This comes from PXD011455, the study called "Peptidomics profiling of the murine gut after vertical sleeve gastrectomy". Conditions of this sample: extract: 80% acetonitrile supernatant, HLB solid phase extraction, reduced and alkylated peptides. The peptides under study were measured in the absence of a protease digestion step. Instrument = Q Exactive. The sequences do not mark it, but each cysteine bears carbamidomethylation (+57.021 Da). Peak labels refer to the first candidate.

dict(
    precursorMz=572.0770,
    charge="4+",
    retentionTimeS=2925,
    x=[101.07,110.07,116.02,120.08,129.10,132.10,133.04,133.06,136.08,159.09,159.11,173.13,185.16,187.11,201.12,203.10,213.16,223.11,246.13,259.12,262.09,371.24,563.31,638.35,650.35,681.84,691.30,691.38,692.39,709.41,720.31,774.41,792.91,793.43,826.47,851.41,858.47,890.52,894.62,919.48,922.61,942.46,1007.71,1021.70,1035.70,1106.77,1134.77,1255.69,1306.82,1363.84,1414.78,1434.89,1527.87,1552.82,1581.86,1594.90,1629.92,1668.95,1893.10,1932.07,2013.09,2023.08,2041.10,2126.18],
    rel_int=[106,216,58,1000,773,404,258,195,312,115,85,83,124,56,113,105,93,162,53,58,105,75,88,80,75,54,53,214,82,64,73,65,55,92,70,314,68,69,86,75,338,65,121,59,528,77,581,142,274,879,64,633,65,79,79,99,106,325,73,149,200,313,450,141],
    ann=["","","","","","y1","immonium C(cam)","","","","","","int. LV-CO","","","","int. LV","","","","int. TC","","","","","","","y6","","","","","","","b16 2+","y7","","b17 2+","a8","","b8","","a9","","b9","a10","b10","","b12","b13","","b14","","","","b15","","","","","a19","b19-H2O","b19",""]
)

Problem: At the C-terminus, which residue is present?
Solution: L/I (leucine or isoleucine).

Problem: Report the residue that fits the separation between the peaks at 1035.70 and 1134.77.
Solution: Gap: 99.07 | Match: valine (V) | Residue mass: 99.07

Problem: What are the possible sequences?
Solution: (ac)-AAIRKKLVIVGDGACGKTCLL
Estimated confidence: 99%

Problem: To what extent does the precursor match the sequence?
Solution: The deviation from the calculated m/z of 572.0763 is +1.3 ppm.

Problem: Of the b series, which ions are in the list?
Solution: b8, b9, b10, b12, b13, b14, b15, b16, b17 and b19.